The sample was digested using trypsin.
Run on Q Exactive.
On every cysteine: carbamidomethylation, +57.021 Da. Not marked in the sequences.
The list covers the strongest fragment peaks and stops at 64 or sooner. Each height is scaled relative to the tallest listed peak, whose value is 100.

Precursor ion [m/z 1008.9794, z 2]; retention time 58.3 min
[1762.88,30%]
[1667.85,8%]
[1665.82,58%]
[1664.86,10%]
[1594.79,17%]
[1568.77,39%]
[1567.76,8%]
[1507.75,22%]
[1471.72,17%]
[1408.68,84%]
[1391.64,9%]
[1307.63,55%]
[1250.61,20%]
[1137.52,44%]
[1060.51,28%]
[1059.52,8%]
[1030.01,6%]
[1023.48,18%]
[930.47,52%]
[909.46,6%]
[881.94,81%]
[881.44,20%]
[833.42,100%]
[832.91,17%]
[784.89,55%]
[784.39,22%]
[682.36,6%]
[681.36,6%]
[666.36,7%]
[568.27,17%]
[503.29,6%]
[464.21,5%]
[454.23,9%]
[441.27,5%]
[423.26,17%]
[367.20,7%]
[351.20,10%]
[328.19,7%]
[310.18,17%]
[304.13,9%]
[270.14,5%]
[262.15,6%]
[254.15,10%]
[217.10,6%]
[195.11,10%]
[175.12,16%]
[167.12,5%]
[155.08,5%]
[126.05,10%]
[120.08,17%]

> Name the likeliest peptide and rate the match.
FSSTSVTGLNNNEYQISR (0.90)

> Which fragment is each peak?
* 120.08 = immonium F
* 175.12 = y1
* 217.10 = b2-H2O
* 262.15 = y2
* 304.13 = b3-H2O
* 503.29 = y4
* 666.36 = y5
* 1023.48 = y8
* 1137.52 = y9
* 1250.61 = y10
* 1307.63 = y11
* 1391.64 = y12-NH3
* 1408.68 = y12
* 1507.75 = y13
* 1594.79 = y14

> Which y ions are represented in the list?
y1, y2, y4, y5, y8, y9, y10, y11, y12, y13 and y14.

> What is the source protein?
Methyltransferase (LOC101252433, A0A3Q7EJ67), residues 121 to 138.